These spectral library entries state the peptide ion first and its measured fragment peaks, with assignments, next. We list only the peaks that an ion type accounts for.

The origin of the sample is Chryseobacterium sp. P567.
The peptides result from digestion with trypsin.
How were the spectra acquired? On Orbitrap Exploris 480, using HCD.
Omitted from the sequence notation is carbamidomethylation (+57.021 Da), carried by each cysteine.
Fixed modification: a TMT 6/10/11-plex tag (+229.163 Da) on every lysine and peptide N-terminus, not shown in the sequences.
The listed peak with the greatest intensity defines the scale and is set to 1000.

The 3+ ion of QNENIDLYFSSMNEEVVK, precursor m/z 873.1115
• 120.081  322 = immonium F
• 136.076  723 = immonium Y
• 201.123  39 = int ID-CO
• 229.118  73 = int ID
• 230.170  162 = intact tag
• 244.093  100 = int NE
• 358.228  53 = b1
• 373.135  68 = int NEE
• 376.276  655 = y1
• 472.273  57 = b2
• 475.344  695 = y2
• 574.412  338 = y3
• 601.314  122 = b3
• 685.445  43 = y4-H2O
• 703.454  306 = y4
• 715.356  308 = b4
• 800.446  53 = a5
• 814.488  50 = y5-H2O
• 828.439  148 = b5
• 832.496  154 = y5
• 926.440  40 = b6-NH3
• 929.516  56 = y6-NH3
• 943.467  1000 = b6
• 946.540  241 = y6
• 1056.551  726 = b7
• 1077.578  67 = y7
• 1164.613  69 = y8
• 1191.620  49 = a8
• 1219.614  324 = b8
• 1251.644  89 = y9
• 1366.682  80 = b9
Assignment confidence: secure, 99%

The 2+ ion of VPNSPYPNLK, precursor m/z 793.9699
• 136.076  37 = immonium Y
• 212.103  128 = int PN
• 230.170  1000 = intact tag
• 299.135  120 = int PNS
• 301.243  642 = a1
• 329.238  893 = b1
• 376.275  222 = y1
• 480.788  37 = y6 2+
• 489.359  90 = y2
• 515.299  36 = y7-H2O 2+
• 540.334  64 = b3
• 559.250  54 = int PNSPY
• 599.371  73 = a4
• 603.404  42 = y3
• 627.366  113 = b4
• 629.854  102 = y9 2+
• 700.455  832 = y4
• 784.962  35 = p-H2O 2+
• 785.455  84 = p-NH3 2+
• 859.484  53 = a6
• 863.517  92 = y5
• 887.481  82 = b6
• 960.570  373 = y6
• 1047.600  157 = y7
• 1098.580  41 = b8
• 1161.647  59 = y8
• 1241.673  79 = y9-NH3
• 1258.698  728 = y9
Assignment confidence: secure, 99%

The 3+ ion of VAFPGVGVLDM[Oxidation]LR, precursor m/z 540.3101
• 120.081  156 = immonium F
• 155.081  85 = int PG
• 157.097  51 = int GV
• 175.119  130 = y1
• 230.170  130 = intact tag
• 288.203  48 = y2
• 301.244  67 = a1
• 311.171  35 = int PGVG
• 329.238  159 = b1
• 371.240  175 = y3-CH4SO
• 372.281  35 = a2
• 400.276  383 = b2
• 435.238  94 = y3
• 486.267  187 = y4-CH4SO
• 519.349  106 = a3
• 547.344  892 = b3
• 550.265  225 = y4
• 599.351  392 = y5-CH4SO
• 644.397  39 = b4
• 663.349  290 = y5
• 673.424  52 = a5
• 698.420  94 = y6-CH4SO
• 701.418  1000 = b5
• 755.441  491 = y7-CH4SO
• 762.415  45 = y6
• 800.485  77 = b6
• 819.437  224 = y7
• 854.508  39 = y8-CH4SO
• 857.507  285 = b7
• 911.530  66 = y9-CH4SO
Assignment confidence: secure, 99%

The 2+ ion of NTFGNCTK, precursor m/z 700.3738
• 120.080  94 = immonium F
• 230.170  1000 = intact tag
• 344.214  405 = b1
• 376.275  346 = y1
• 417.264  122 = a2
• 445.259  201 = b2
• 477.321  75 = y2
• 564.333  60 = a3
• 592.327  96 = b3
• 637.354  111 = y3
• 649.351  67 = b4
• 691.364  229 = p-H2O 2+
• 691.866  461 = p-NH3 2+
• 751.392  122 = y4
• 808.416  319 = y5
• 955.484  224 = y6
• 1024.468  81 = b7
• 1056.524  120 = y7
Assignment confidence: secure, 99%

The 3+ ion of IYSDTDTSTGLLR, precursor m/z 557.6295
• 136.076  155 = immonium Y
• 158.092  61 = y1-NH3
• 161.092  67 = int TS-CO
• 171.076  207 = int TS-H2O
• 175.119  374 = y1
• 189.087  143 = int TS
• 199.071  178 = int DT-H2O
• 217.082  157 = int DT
• 230.170  271 = intact tag
• 271.176  166 = y2-NH3
• 272.160  61 = int TGL
• 288.203  120 = y2
• 315.259  156 = a1
• 343.254  451 = b1
• 401.289  87 = y3
• 458.310  539 = y4
• 506.317  444 = b2
• 559.356  552 = y5
• 575.339  174 = b3-H2O
• 593.350  354 = b3
• 646.388  581 = y6
• 708.376  1000 = b4
• 747.435  315 = y7
• 791.411  128 = b5-H2O
• 809.423  184 = b5
• 844.452  86 = y8-H2O
• 862.462  137 = y8
• 924.449  427 = b6
Assignment confidence: secure, 99%

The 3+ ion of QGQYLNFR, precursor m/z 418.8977
• 120.081  89 = immonium F
• 136.076  1000 = immonium Y
• 158.092  74 = y1-NH3
• 175.119  259 = y1
• 228.134  53 = int LN
• 230.170  244 = intact tag
• 305.161  86 = y2-NH3
• 322.187  126 = y2
• 330.233  70 = a1
• 358.229  249 = b1
• 398.223  127 = b2-NH3
• 415.250  371 = b2
• 436.230  618 = y3
• 515.312  206 = a3
• 532.287  46 = y4-NH3
• 543.308  667 = b3
• 549.314  474 = y4
• 678.378  120 = a4
• 689.345  97 = b4-NH3
• 706.371  174 = b4
• 712.377  263 = y5
Assignment confidence: secure, 99%